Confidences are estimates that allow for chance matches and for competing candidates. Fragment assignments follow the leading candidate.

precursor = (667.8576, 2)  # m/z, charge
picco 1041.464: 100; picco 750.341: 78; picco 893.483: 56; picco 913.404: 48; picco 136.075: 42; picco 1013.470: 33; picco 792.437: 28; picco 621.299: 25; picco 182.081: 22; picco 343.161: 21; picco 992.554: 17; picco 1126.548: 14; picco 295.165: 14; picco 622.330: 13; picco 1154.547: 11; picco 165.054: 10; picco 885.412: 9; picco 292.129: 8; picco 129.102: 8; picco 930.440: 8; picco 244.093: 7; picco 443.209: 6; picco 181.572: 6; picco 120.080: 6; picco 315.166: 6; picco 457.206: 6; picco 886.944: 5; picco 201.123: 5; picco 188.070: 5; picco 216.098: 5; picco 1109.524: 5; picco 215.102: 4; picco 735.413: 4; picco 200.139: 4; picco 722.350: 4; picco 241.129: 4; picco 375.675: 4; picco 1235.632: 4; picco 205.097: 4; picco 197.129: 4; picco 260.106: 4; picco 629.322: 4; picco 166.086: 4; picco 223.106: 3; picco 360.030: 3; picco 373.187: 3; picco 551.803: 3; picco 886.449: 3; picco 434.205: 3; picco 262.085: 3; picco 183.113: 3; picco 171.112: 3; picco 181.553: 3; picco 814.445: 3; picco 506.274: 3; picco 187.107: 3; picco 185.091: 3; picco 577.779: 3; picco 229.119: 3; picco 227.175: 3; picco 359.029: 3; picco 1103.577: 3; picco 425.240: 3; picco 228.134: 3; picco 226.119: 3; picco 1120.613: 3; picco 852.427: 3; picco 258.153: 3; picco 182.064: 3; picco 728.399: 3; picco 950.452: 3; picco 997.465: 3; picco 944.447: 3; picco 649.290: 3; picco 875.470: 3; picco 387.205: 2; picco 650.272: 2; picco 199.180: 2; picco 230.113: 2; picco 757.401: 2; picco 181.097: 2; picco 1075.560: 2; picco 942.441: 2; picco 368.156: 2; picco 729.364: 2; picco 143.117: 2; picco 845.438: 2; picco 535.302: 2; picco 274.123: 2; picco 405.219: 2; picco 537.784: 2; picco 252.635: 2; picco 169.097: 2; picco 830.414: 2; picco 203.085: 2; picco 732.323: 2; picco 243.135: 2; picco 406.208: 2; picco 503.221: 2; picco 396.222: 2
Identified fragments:
y1 166.086
y2 223.106
y5 535.302
y6 622.330
y7 735.413
y8 792.437
y9 893.483
y10 992.554
y11 1120.613
y12 1235.632
b2 215.102
b3 343.161
y2-H2O 205.097
y9-H2O 875.470
y11-NH3 1103.577
y11-H2O^2+ 551.803
a2 187.107
a3 315.166
imm. F 120.080
What it could be:
1) VDQVTGISRGVGF (confident, 99%)
Modified residues: none; Elemental formula: C58H95N17O19; Monoisotopic mass: 1333.6990 Da; Share of listed intensity explained: 23%; Bonds covered: 10 of 12; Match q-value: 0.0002; Protein match: ELAV-like protein 2 (ELAVL2, Q12926); Position in protein: 158-170; Measured neutral mass: 1333.701 Da; Order not shown by the fragments: R9-V11

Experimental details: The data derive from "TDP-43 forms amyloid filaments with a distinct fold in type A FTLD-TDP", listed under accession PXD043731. The sample material stems from Homo sapiens. Proteolysis: chymotrypsin. Fragmentation was carried out by HCD, with Orbitrap Eclipse as the instrument.